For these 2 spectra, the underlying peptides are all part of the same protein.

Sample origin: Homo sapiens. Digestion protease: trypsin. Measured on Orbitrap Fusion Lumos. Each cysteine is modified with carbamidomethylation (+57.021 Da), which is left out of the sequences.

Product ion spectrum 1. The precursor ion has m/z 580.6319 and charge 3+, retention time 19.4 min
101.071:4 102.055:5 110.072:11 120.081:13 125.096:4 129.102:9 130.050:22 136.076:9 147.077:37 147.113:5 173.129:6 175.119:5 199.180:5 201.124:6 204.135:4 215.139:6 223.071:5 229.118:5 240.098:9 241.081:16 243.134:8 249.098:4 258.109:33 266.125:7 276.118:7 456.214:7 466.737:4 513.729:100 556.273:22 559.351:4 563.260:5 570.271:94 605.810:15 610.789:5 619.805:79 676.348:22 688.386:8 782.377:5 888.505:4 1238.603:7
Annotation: {"101.071": "Q immonium", "102.055": "E immonium", "110.072": "H immonium", "130.050": "y1-NH3", "147.077": "y1", "201.124": "internal-LD-CO", "215.139": "internal-IE-CO", "229.118": "internal-LD", "243.134": "internal-IE", "249.098": "b2-NH3", "258.109": "y2-H2O", "266.125": "b2", "276.118": "y2", "456.214": "b9 2+", "513.729": "b10 2+", "570.271": "b11 2+", "619.805": "b12 2+", "676.348": "b13 2+", "1238.603": "b12"}
Proposed sequence: HQHGSHGGLDIVIIEQ
Probability correct: 99%

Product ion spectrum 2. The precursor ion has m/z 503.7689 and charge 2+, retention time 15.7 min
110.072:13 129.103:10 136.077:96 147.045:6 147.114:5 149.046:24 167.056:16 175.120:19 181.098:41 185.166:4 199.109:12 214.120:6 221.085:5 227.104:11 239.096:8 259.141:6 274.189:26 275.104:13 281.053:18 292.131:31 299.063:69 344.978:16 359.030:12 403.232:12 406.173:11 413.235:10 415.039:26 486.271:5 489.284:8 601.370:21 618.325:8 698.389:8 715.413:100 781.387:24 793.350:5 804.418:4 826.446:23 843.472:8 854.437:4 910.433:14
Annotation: {"136.077": "Y immonium", "175.120": "y1", "214.120": "internal-NV", "274.189": "y2", "275.104": "b2-NH3", "292.131": "b2", "403.232": "y3", "406.173": "b3", "413.235": "y7-H2O 2+", "601.370": "y5", "698.389": "y6-NH3", "715.413": "y6", "826.446": "y7-NH3", "843.472": "y7"}
Proposed sequence: YQNVVEVR
Probability correct: 99%

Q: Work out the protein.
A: Semenogelin-1 (SEMG1, P04279).

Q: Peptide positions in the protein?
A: YQNVVEVR (220-227), HQHGSHGGLDIVIIEQ (426-441).

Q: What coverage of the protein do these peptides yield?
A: The covered part amounts to 24 of 462 residues (5%).